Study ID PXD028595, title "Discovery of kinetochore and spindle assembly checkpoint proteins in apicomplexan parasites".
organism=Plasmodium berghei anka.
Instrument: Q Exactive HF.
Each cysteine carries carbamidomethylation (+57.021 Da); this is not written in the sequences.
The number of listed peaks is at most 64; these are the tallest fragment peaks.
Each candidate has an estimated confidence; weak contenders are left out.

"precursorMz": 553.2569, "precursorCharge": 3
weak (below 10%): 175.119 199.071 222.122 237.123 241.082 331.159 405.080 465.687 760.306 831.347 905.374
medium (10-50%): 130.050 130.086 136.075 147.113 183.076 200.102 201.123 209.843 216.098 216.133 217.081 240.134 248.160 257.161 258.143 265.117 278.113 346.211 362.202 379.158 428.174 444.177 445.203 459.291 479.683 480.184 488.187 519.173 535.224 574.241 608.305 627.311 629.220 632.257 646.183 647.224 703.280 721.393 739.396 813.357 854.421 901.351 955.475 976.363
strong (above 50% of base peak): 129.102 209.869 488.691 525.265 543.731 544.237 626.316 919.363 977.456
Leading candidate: KSN[Deamidated]NEETDLTYNTK
Estimated confidence: more likely than not
Close rivals: KSNN[Deamidated]EETDLTYNTK, less likely
The peaks do not settle the modification site.
Observed mass: 1656.749 Da
Fragment annotation for the first candidate: y1-H2O = 129.102; y1-NH3 = 130.086; immonium Y = 136.075; y1 = 147.113; b2 = 216.133; y2 = 248.160; b3 = 331.159; y3 = 362.202; int. TYN = 379.158; b4-NH3 = 428.174; b4 = 445.203; y4 = 525.265; b5 = 574.241; y5-H2O = 608.305; y5 = 626.316; y5 iso1 = 627.311; b6 = 703.280; y6-H2O = 721.393; y6 = 739.396; y7 = 854.421; b8-H2O = 901.351; b8 = 919.363; y8 = 955.475